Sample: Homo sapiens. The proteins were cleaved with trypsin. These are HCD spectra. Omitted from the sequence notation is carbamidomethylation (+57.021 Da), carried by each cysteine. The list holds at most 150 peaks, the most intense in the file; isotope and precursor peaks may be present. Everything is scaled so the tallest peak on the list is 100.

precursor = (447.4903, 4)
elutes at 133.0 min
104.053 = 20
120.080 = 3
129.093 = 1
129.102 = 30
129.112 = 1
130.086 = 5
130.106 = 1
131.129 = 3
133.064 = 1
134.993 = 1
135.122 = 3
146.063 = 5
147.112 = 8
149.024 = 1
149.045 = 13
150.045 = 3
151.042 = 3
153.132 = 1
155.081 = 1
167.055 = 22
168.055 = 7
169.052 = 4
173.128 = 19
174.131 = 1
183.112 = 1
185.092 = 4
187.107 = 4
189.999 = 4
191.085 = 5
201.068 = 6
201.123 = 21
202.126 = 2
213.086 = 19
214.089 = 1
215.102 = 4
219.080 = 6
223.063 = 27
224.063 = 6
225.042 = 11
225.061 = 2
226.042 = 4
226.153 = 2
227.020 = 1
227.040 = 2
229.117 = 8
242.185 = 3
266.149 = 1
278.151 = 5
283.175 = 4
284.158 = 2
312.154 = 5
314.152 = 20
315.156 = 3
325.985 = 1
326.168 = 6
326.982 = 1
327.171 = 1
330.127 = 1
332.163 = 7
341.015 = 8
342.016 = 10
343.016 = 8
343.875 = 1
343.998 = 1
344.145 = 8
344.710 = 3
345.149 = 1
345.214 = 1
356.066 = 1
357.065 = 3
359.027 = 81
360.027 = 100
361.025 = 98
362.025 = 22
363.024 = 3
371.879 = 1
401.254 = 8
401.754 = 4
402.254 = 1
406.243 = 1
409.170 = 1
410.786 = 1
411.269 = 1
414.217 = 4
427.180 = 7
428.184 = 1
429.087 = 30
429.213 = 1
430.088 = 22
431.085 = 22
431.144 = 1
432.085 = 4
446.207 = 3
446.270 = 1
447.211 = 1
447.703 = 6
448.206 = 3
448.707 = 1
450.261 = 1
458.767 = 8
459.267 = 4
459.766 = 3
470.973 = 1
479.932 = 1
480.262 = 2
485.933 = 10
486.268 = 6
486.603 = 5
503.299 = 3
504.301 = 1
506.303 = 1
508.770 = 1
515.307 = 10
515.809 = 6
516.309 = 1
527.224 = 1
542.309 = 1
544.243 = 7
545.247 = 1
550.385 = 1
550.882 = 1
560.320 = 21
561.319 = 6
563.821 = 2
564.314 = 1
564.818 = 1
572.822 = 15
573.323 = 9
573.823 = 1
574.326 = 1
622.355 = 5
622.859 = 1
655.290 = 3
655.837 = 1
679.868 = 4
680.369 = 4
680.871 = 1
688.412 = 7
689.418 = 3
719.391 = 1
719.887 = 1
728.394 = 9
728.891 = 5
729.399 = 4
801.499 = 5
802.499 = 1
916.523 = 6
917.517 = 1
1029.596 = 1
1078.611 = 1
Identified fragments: imm M (104.053) | y1-H2O (129.102) | y1-NH3 (130.086) | y1-H2O isotope (130.106) | y1 (147.112) | a2 (191.085) | b2-H2O (201.068) | b2 (219.080) | y2 (278.151) | internal KGP (283.175) | internal PDV (312.154) | b3-H2O (314.152) | b3-H2O isotope (315.156) | internal LPD (326.168) | internal LPD isotope (327.171) | internal DVD (330.127) | b3 (332.163) | y9+++ (343.875) | internal DLD (344.145) | y6++ (344.710) | internal DLD isotope (345.149) | y6++ isotope (345.214) | y7++ (401.254) | y7++ isotope (401.754) | y7++ 2nd isotope (402.254) | y3 (406.243) | internal KGPK (411.269) | internal GPKM (414.217) | internal PDVD (427.180) | internal PDVD isotope (428.184) | b4 (429.213) | y8++ (458.767) | y8++ isotope (459.267) | y8++ 2nd isotope (459.766) | y13+++ (485.933) | y13+++ isotope (486.268) | y13+++ 2nd isotope (486.603) | y4 (503.299) | y4 isotope (504.301) | y9-H2O++ (506.303) | y9++ (515.307) | y9++ isotope (515.809) | y9++ 2nd isotope (516.309) | b5 (544.243) | b5 isotope (545.247) | y5 (560.320) | y5 isotope (561.319) | y10-H2O++ (563.821) | y10-NH3++ (564.314) | y10-NH3++ isotope (564.818) | y10++ (572.822) | y10++ isotope (573.323) | y10++ 2nd isotope (573.823) | y10++ 3rd isotope (574.326) | y11++ (622.355) | y11++ isotope (622.859) | internal PDVDLD (655.290) | y12++ (679.868) | y12++ isotope (680.369) | y12++ 2nd isotope (680.871) | y6 (688.412) | y6 isotope (689.418) | y13-H2O++ (719.391) | y13-H2O++ isotope (719.887) | y13++ (728.394) | y13++ isotope (728.891) | y13++ 2nd isotope (729.399) | y7 (801.499) | y7 isotope (802.499) | y8 (916.523)
Shortlist:
  MSLPDVDLDLKGPKMK (prob. 0.99)
Mods: none; Calculated mass: 1785.9369 Da; Precursor error: -2.7 ppm; Matched intensity: 35%; Species: Homo sapiens; Precursor neutral mass: 1785.932 Da; Stretches of unproven order: M1-S2